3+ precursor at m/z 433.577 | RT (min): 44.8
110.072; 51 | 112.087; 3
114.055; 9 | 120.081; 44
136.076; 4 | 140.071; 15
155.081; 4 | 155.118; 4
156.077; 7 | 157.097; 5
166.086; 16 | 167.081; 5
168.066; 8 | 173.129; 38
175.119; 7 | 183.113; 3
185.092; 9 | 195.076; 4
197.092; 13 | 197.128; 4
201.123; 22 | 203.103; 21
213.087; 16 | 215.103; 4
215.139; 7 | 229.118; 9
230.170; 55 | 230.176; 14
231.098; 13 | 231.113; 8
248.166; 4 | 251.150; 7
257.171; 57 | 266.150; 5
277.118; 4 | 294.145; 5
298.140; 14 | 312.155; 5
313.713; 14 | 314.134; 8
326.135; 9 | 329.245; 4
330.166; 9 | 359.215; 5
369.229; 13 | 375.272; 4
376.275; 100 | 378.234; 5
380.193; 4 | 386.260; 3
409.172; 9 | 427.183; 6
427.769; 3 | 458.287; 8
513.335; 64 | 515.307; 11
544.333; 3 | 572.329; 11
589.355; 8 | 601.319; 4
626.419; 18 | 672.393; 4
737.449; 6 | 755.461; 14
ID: (+42.01)-ATETVELHK(+229.16)
P(correct): 99%
Molecular formula: C54[13C]4H96N13[15N]O19 | Bond coverage: 7 of 8 | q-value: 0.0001 | Measured neutral mass: 1297.709 Da | Order not shown by the fragments: E3-T4
Fragment assignments:
376.275 → y1
513.335 → y2
257.171 → y2++
626.419 → y3
313.713 → y3++
755.461 → y4
378.234 → y4++
427.769 → y5++
114.055 → b1
215.103 → b2
737.449 → y4-H2O
369.229 → y4-H2O++
197.092 → b2-H2O
326.135 → b3-H2O
427.183 → b4-H2O
173.129 → TV-CO internal
183.113 → TV-H2O internal
201.123 → TV internal
203.103 → TE-CO internal
213.087 → TE-H2O internal
229.118 → VE internal
231.098 → TE internal
251.150 → LH internal
312.155 → ETV-H2O internal
330.166 → ETV internal
380.193 → ELH internal
110.072 → H immonium
230.170 → cleaved tag

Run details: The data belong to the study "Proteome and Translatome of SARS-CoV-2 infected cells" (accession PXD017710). Biological source: Homo sapiens. Experimental condition: run type: fraction series; material: cells; fraction: 1. Enzyme used for proteolysis: trypsin. Acquired on Q Exactive HF with HCD.